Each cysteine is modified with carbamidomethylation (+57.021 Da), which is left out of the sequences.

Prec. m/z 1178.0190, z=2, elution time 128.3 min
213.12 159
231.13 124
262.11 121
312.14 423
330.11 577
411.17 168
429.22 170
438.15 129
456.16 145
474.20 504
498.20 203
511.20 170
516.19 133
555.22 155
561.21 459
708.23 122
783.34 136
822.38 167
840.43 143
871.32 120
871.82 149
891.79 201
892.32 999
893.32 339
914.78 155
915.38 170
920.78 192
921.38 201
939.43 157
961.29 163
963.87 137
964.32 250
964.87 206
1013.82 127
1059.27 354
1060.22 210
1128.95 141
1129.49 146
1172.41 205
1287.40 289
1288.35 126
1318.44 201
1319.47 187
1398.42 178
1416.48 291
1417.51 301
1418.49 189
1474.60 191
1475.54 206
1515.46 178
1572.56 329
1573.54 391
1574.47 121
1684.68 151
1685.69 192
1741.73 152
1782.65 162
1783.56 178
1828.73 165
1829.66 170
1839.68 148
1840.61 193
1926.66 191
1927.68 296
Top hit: ETVVSGPLGVEDIS[+79.9663]PSM[+15.9949]SPDDK (0.95)
PTMs: phosphorylation on S14 and oxidation on M17
Theoretical neutral mass: 2354.0237 Da
Bond coverage: 17 of 21
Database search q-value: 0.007
Observed mass: 2354.023 Da
Stretches of unproven order: E1-T2, P15-S16, P19-D20, D21-K22
Labelled peaks: 213.12 (b2-H2O), 231.13 (b2), 262.11 (y2), 312.14 (b3-H2O), 330.11 (b3), 411.17 (b4-H2O), 429.22 (b4), 456.16 (y4-H2O), 474.20 (y4), 498.20 (b5-H2O), 516.19 (b5), 555.22 (b6-H2O), 561.21 (y5), 708.23 (y6), 783.34 (b8), 822.38 (b9-H2O), 840.43 (b9), 871.32 (y17-H3PO4^2+), 891.79 (y16^2+), 892.32 (y8), 893.32 (y8 isotope), 921.38 (b10-H2O), 939.43 (b10), 961.29 (y9-H3PO4), 963.87 (y18^2+), 1059.27 (y9), 1060.22 (y9 isotope), 1129.49 (precursor-H3PO4^2+), 1172.41 (y10), 1287.40 (y11), 1288.35 (y11 isotope), 1318.44 (y12-H3PO4), 1319.47 (y12-H3PO4 isotope), 1398.42 (y12-H2O), 1416.48 (y12), 1417.51 (y13-H3PO4), 1418.49 (y13-H3PO4 isotope), 1474.60 (y14-H3PO4), 1475.54 (y14-H3PO4 isotope), 1515.46 (y13), 1572.56 (y14), 1573.54 (y14 isotope), 1684.68 (y16-H3PO4), 1685.69 (y15), 1741.73 (y17-H3PO4), 1782.65 (y16), 1783.56 (y16 isotope), 1828.73 (y18-H3PO4), 1829.66 (y18-H3PO4 isotope), 1839.68 (y17), 1840.61 (y17 isotope), 1926.66 (y18)

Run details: Origin (species): Mus musculus. enzyme=trypsin. Acquisition: HCD on Orbitrap Fusion Lumos. The fragment scans are low resolution (about ±0.5 m/z).